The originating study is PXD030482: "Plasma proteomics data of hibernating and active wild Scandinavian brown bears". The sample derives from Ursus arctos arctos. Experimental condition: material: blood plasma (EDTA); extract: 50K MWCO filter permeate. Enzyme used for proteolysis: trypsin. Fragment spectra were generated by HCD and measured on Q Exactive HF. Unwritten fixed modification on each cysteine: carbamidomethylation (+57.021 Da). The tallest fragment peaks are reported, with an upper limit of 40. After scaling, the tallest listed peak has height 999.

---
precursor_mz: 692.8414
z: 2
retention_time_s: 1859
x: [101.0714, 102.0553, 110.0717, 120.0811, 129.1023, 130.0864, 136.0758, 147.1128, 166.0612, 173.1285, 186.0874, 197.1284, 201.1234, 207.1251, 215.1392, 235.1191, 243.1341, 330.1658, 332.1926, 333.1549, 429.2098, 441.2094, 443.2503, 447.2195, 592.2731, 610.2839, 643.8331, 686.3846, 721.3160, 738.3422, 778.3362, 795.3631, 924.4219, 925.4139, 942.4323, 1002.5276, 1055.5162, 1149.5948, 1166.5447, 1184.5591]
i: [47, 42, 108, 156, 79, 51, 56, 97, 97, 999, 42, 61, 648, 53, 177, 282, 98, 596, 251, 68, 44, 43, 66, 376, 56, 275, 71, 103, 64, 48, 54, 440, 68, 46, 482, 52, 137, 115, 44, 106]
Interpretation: SIEIFGQYN(+0.98)GQK - confident, 99%
PTMs: deamidation on N9
Matched intensity: 83%
Bonds covered: 9 of 11
Measured neutral mass: 1383.668 Da
Order not shown by the fragments: S1-I2, G10-Q11
Ion assignments:
mz,ion
101.07,imm. Q
102.06,imm. E
120.08,imm. F
129.10,y1-18
130.09,y1-17
136.08,imm. Y
147.11,y1
173.13,a2
186.09,int(GQ)
201.12,b2
215.14,int(IE-28)
243.13,int(IE)
330.17,b3
332.19,y3
333.15,int(FGQ)
429.21,y4-18
443.25,b4
447.22,y4
610.28,y5
721.32,y6-17
738.34,y6
778.34,y7-17
795.36,y7
925.41,y8-17
942.43,y8
1055.52,y9
1166.54,y10-18
1184.56,y10